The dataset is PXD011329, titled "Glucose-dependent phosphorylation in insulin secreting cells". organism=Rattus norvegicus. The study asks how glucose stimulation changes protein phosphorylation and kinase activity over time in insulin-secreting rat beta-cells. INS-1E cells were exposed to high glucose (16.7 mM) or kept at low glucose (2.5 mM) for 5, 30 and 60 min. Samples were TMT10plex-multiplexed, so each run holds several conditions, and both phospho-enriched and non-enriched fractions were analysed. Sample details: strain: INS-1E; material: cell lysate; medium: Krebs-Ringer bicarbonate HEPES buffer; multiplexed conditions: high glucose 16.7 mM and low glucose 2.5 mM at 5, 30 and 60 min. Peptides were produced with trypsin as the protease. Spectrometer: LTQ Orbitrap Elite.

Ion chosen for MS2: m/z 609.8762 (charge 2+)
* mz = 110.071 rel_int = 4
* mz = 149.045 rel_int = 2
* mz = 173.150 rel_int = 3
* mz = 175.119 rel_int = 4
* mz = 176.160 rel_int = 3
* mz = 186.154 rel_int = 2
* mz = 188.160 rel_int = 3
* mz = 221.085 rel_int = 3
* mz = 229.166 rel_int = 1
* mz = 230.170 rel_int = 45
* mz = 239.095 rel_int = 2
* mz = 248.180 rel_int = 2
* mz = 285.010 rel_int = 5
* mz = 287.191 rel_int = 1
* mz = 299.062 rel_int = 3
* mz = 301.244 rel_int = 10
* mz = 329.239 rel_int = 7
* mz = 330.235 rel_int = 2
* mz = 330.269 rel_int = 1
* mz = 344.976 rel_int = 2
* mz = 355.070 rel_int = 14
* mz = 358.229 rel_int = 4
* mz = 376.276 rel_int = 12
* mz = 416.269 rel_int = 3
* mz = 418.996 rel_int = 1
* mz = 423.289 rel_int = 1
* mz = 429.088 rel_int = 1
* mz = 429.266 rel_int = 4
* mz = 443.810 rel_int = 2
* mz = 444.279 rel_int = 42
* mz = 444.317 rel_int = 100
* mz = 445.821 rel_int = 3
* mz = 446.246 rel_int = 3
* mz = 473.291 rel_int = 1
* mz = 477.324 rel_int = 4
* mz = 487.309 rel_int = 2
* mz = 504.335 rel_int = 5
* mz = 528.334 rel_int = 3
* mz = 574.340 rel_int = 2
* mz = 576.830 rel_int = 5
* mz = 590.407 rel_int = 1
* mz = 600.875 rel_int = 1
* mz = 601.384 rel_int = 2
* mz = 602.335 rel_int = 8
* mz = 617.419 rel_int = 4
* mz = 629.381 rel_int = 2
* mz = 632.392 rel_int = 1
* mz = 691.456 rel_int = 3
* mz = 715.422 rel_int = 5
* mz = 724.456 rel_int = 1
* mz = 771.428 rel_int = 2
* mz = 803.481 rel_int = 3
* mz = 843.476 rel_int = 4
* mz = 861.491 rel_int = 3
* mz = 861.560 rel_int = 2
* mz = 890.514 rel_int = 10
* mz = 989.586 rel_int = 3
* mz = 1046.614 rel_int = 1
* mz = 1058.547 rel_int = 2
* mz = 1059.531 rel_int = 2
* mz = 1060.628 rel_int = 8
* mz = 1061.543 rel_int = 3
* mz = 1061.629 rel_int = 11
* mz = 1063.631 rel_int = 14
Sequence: [TMT6plex]-VSGELQK[TMT6plex] (confidence 0.99)
Mods: a TMT 6/10/11-plex tag on the N-terminus and a TMT 6/10/11-plex tag on K7
Molecular formula: C48[13C]8H97N11[15N]2O16
Mass error: -0.6 ppm
Share of listed intensity explained: 29%
Bond coverage: 6 of 6
Source protein: 14 kDa phosphohistidine phosphatase (Phpt1, A6JT83)
Taxon: Rattus norvegicus
Observed mass: 1217.738 Da
Explained peaks: 230.170: tag ion; 301.244: a1; 329.239: b1; 376.276: y1; 416.269: b2; 473.291: b3; 487.309: y2-NH3; 504.335: y2; 574.340: a4; 600.875: parent-H2O^2; 602.335: b4; 617.419: y3; 715.422: b5; 803.481: y5; 843.476: b6; 890.514: y6